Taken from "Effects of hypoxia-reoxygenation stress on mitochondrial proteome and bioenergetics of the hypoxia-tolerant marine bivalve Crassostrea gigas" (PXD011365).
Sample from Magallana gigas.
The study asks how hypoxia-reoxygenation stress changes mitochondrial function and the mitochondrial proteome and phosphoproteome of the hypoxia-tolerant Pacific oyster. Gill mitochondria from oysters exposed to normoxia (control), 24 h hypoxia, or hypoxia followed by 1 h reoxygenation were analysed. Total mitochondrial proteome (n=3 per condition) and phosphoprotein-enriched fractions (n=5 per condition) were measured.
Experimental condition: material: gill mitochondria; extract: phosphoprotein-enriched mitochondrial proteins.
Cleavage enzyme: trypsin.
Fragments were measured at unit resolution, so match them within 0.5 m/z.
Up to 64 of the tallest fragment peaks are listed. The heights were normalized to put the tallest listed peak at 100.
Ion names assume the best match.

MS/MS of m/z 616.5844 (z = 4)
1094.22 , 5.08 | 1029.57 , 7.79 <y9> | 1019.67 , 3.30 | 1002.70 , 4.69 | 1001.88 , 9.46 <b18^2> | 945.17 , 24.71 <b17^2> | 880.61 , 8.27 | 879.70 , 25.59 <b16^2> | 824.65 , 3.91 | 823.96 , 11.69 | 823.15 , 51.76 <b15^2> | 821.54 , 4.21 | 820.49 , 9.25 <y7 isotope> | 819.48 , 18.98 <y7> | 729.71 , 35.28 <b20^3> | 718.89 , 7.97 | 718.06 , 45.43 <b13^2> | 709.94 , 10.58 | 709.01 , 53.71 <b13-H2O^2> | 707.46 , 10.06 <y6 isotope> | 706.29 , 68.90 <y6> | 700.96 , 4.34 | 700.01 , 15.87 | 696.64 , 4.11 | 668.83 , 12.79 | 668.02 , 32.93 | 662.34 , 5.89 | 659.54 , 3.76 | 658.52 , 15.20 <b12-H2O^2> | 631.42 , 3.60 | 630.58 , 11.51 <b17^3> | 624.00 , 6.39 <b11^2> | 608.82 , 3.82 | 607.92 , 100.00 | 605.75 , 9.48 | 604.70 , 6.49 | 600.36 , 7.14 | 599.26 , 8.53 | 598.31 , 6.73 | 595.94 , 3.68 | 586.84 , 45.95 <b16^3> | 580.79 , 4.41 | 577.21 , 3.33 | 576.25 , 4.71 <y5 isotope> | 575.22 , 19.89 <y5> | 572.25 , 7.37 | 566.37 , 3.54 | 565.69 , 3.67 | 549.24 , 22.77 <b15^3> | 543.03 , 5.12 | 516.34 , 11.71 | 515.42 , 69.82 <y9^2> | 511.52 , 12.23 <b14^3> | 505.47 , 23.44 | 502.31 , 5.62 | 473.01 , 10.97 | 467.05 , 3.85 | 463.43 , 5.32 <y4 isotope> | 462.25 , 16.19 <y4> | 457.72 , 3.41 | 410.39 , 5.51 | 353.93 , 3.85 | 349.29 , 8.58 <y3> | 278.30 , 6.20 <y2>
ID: GSLEHHFDIPLSTPLLMLIAMK - very likely
Mods: none; Molecular formula: C113H183N27O30S2; Order not fixed by the main ion series: G1-L11, S12-T13, M21-K22